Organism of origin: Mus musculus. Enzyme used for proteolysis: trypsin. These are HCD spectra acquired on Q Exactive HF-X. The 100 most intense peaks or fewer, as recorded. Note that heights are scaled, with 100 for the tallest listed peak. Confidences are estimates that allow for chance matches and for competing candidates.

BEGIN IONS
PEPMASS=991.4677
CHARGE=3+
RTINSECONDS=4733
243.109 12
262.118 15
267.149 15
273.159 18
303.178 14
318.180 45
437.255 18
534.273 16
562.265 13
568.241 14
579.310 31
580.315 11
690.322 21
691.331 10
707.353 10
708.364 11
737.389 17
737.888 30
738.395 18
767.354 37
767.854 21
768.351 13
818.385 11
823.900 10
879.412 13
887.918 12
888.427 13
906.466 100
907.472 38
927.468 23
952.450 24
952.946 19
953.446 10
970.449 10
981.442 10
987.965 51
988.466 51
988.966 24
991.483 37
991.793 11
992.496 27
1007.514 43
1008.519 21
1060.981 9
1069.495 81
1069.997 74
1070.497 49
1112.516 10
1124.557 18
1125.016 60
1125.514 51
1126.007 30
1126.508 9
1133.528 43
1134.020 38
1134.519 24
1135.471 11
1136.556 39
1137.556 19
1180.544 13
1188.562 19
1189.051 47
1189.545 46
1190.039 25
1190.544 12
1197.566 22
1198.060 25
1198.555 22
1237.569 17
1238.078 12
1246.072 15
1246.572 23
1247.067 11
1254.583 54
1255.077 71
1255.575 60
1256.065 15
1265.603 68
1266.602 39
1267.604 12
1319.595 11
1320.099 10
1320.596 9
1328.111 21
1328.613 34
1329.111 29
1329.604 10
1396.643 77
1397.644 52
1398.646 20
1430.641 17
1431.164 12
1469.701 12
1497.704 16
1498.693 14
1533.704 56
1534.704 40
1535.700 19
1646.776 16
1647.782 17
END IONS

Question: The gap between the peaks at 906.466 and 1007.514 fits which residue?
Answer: Gap of 101.048 observed, consistent with residue mass 101.048 for threonine (T).

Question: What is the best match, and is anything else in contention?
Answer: IGFFNQQYAEQLHMEETPTEYLQR
Estimated probability: 99%

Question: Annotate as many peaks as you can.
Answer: 243.109 is int NQ; 262.118 is int FN; 303.178 is y2+; 318.180 is b3+; 562.265 is b5-NH3+; 690.322 is b6-NH3+; 691.331 is b6-NH3+ M+1; 707.353 is b6+; 708.364 is y5+; 767.354 is y12++; 767.854 is y12++ M+1; 768.351 is y12++ M+2; 818.385 is b7-NH3+; 823.900 is y13++; 879.412 is y14-NH3++; 887.918 is y14++; 888.427 is y14++ M+1; 906.466 is y7+; 907.472 is y7+ M+1; 952.450 is y15++; 952.946 is y15++ M+1; 953.446 is y15++ M+2; 981.442 is b8-NH3+; 987.965 is y16++; 988.466 is y16++ M+1; 988.966 is y16++ M+2; 1007.514 is y8+; 1008.519 is y8+ M+1; 1060.981 is y17-NH3++; 1069.495 is b9+; 1070.497 is b9+ M+1; 1125.016 is y18-NH3++; 1125.514 is y18-NH3++ M+1; 1126.007 is y18-NH3++ M+2; 1126.508 is y18-NH3++ M+3; 1133.528 is y18++; 1134.020 is y18++ M+1; 1134.519 is y18++ M+2; 1136.556 is y9+; 1137.556 is y9+ M+1; 1180.544 is b10-H2O+; 1188.562 is y19-H2O++; 1189.051 is y19-NH3++; 1189.545 is y19-NH3++ M+1; 1190.039 is y19-NH3++ M+2; 1190.544 is y19-NH3++ M+3; 1197.566 is y19++; 1198.060 is y19++ M+1; 1198.555 is y19++ M+2; 1246.072 is y20-NH3++; 1246.572 is y20-NH3++ M+1; 1247.067 is y20-NH3++ M+2; 1254.583 is y20++; 1255.077 is y20++ M+1; 1255.575 is y20++ M+2; 1265.603 is y10+; 1266.602 is y10+ M+1; 1267.604 is y10+ M+2; 1319.595 is y21-NH3++; 1320.099 is y21-NH3++ M+1; 1320.596 is y21-NH3++ M+2; 1328.111 is y21++; 1328.613 is y21++ M+1; 1329.111 is y21++ M+2; 1329.604 is y21++ M+3; 1396.643 is y11+; 1397.644 is y11+ M+1; 1398.646 is y11+ M+2; 1533.704 is y12+; 1534.704 is y12+ M+1; 1535.700 is y12+ M+2; 1646.776 is y13+; 1647.782 is y13+ M+1

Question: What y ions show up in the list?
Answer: y2, y5, y7, y8, y9, y10, y11, y12, y13, y14, y15, y16, y18, y19, y20 and y21.

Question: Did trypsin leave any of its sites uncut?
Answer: No site was missed.